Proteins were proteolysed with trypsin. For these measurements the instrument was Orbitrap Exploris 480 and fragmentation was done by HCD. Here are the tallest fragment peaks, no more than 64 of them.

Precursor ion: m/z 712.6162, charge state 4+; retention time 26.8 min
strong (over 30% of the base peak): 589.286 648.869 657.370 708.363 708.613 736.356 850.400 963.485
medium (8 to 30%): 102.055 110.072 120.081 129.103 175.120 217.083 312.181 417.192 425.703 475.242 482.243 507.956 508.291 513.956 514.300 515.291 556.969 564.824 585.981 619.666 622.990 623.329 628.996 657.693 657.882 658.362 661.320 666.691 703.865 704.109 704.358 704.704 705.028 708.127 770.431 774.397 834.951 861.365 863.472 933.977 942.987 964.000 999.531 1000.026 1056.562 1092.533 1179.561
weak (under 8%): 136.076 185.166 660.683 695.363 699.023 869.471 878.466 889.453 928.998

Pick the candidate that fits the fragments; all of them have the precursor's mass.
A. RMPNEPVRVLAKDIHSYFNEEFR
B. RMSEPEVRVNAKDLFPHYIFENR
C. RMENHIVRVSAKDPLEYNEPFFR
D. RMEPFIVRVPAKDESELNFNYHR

Option D, RMEPFIVRVPAKDESELNFNYHR.

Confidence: high, 99%
Fragment annotation:
imm. E: 102.055
imm. H: 110.072
imm. F: 120.081
imm. Y: 136.076
y1: 175.120
int(ES): 217.083
y2: 312.181
b3: 417.192
y6^2+: 425.703
y3: 475.242
y7^2+: 482.243
b13^3+: 513.956
b8^2+: 515.291
b14^3+: 556.969
b9^2+: 564.824
b15^3+: 585.981
y4: 589.286
b16^3+: 628.996
b11^2+: 648.869
b5: 661.320
b17^3+: 666.691
b18^3+: 704.704
precursor-NH3^4+: 708.363
precursor-NH3^4+ isotope: 708.613
y5: 736.356
b13^2+: 770.431
b6: 774.397
b14^2+: 834.951
y6: 850.400
b15-H2O^2+: 869.471
b15^2+: 878.466
b16-H2O^2+: 933.977
b16^2+: 942.987
y7: 963.485
b17^2+: 999.531
b17^2+ isotope: 1000.026
b18^2+: 1056.562
y8: 1092.533
y9: 1179.561